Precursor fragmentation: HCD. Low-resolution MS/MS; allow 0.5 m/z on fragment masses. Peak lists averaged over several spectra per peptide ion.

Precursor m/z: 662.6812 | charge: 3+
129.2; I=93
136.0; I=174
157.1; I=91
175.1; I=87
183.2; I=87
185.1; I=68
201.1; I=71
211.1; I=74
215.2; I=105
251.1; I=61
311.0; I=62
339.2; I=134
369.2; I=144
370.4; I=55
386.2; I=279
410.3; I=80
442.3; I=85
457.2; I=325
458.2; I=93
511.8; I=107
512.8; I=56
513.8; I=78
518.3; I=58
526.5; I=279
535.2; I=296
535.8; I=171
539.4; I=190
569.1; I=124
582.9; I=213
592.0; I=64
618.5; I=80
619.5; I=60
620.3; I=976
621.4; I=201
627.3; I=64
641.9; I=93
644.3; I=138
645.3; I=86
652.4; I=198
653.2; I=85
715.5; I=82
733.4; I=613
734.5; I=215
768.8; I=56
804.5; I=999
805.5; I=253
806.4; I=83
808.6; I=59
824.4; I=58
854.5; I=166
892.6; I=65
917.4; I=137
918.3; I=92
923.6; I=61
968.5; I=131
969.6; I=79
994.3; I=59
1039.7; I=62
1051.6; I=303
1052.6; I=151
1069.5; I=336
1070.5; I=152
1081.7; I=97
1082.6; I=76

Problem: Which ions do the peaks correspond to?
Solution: {"175.1": "y1", "386.2": "y3", "457.2": "y4", "620.3": "y5", "733.4": "y6", "804.5": "y7", "917.4": "y8", "824.4": "y15 2+", "211.1": "b2", "339.2": "b3", "410.3": "b4", "539.4": "b5", "652.4": "b6", "854.5": "b8", "968.5": "b9", "1069.5": "b10", "535.2": "b10 2+", "592.0": "b11 2+", "627.3": "b12 2+", "157.1": "y1-H2O", "369.2": "y3-NH3", "1051.6": "b10-H2O", "526.5": "b10-H2O 2+", "582.9": "b11-H2O 2+", "618.5": "b12-H2O 2+", "183.2": "a2", "715.5": "y13-H2O 2+ or y6-H2O", "136.0": "imm Y", "458.2": "y4 iso1", "621.4": "y5 iso1", "653.2": "b6 iso1", "734.5": "y6 iso1", "805.5": "y7 iso1", "918.3": "y8 iso1", "969.6": "b9 iso1", "1052.6": "b10-H2O iso1", "1070.5": "b10 iso1"}

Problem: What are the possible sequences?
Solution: PLQAELSDNTLALYAPNR, 0.99

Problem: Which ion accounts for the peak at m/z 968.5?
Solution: The ion observed at m/z 968.5 is b9. It represents the first 9 residues (PLQAELSDN), charge 1+.

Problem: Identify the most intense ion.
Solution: m/z 804.5 is assigned as y7, that is, the last 7 residues (ALYAPNR), charge 1+.

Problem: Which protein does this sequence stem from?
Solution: Chromosomal replication initiator protein DnaA (dnaA, P03004), residues 28 to 45.

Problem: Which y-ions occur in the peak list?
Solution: y1, y3, y4, y5, y6, y7, y8 and y15.